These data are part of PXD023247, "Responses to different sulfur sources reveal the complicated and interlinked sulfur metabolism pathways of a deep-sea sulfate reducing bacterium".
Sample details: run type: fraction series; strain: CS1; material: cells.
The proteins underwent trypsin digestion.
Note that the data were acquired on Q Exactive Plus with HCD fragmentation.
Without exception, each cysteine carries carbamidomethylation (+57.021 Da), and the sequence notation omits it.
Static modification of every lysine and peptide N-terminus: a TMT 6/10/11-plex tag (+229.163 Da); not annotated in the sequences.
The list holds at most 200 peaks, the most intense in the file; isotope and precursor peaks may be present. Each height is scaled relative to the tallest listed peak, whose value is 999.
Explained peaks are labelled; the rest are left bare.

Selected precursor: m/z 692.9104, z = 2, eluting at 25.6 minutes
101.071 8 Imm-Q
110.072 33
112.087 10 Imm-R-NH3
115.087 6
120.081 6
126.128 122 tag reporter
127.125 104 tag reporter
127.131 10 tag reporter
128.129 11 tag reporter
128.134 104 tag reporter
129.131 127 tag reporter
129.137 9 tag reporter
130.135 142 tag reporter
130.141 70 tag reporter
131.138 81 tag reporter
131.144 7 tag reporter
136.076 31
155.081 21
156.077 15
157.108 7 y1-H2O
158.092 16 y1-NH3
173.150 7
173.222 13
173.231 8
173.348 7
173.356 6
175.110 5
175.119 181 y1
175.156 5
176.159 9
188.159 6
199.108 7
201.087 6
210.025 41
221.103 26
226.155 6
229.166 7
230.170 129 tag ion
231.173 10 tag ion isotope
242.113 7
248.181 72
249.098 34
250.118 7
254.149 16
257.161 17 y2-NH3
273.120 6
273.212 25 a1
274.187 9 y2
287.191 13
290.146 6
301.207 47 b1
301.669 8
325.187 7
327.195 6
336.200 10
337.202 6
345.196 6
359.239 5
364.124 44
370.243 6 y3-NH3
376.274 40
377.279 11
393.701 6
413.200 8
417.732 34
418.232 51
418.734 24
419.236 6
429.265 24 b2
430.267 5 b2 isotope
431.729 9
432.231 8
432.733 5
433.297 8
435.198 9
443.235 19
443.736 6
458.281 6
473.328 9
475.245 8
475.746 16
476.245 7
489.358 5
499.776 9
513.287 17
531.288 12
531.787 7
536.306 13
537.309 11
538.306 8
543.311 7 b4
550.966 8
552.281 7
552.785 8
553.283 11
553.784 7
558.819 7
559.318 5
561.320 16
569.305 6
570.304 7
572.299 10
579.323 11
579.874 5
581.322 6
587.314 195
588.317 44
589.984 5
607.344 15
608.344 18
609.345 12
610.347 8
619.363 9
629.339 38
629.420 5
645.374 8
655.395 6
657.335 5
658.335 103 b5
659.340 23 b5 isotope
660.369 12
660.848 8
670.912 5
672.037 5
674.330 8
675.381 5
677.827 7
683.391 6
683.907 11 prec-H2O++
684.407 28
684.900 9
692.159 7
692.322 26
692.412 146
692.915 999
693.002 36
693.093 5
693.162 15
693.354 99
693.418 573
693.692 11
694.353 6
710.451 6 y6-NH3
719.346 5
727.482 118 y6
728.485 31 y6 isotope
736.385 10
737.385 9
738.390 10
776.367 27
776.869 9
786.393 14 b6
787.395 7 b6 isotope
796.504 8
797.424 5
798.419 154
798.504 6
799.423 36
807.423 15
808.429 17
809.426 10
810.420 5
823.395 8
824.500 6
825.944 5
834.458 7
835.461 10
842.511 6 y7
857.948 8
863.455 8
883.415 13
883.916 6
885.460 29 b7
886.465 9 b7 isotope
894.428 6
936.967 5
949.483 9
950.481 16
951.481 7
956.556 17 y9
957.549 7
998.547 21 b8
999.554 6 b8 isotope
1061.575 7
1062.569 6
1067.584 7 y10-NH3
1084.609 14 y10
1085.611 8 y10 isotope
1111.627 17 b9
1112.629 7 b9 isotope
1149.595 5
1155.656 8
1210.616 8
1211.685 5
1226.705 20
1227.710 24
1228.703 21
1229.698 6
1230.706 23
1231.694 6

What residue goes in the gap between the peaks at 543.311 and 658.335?
They sit 115.024 apart, and that matches asparagine (N) with deamidation (residue mass 115.027).

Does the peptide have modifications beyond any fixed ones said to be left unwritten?
Yes. To report: deamidation on N5.

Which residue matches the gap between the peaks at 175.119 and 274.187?
It works out to 99.068, which fits valine (V) (residue mass 99.068).

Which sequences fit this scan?
AQGGN[Deamidated]QVIIVR, probability 0.99

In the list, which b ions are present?
b1, b2, b4, b5, b6, b7, b8 and b9.